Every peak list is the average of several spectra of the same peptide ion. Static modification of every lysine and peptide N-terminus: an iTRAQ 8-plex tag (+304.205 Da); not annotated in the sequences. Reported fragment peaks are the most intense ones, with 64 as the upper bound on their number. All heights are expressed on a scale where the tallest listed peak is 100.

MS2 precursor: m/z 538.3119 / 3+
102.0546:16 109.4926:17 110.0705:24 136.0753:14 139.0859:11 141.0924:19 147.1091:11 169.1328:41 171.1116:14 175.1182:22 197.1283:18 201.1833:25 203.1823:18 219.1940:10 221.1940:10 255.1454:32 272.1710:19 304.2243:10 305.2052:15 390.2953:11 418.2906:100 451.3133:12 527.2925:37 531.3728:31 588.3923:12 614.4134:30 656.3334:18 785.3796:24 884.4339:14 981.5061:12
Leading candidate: LLTPVEEGPTPR
Probability correct: 0.70
Runners-up: LLTPVEQ(+0.98)GPTPR (0.20)
Peak assignments (best match): 418.2906 -> b1; 169.1328 -> int PV-28; 527.2925 -> y5; 255.1454 -> y2-17; 531.3728 -> b2; 614.4134 -> b3-18; 785.3796 -> y7; 175.1182 -> y1; 272.1710 -> y2; 197.1283 -> int PV; 656.3334 -> y6; 102.0546 -> immonium E; 884.4339 -> y8; 981.5061 -> y9; 390.2953 -> a1

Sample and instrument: The sample is from Arabidopsis thaliana. The fragmentation method was HCD.